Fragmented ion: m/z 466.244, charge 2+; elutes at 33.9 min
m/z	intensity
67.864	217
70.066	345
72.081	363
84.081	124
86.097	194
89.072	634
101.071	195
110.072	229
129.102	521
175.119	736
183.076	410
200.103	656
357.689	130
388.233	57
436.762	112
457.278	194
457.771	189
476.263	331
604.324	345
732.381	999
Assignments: Imm-V 72.081 | Imm-Q 101.071 | y1 175.119 | b2-NH3 183.076 | b2 200.103 | y4 476.263 | y5 604.324 | y6 732.381
Putative peptide: AQQQAMVR, very strong
Modified residues: none; Monoisotopic mass: 930.4705 Da; Intensity explained: 58%; Bond coverage: 4 of 7; Source protein: Alcohol dehydrogenase, zinc-containing (PP_4760, Q88DR3); Position in protein: 289-296; Protein's organism: Pseudomonas putida; Observed mass: 930.473 Da

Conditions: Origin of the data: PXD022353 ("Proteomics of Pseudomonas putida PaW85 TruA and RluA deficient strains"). The analysed material came from Pseudomonas putida KT2440. enzyme=trypsin. Acquisition was done on LTQ Orbitrap XL.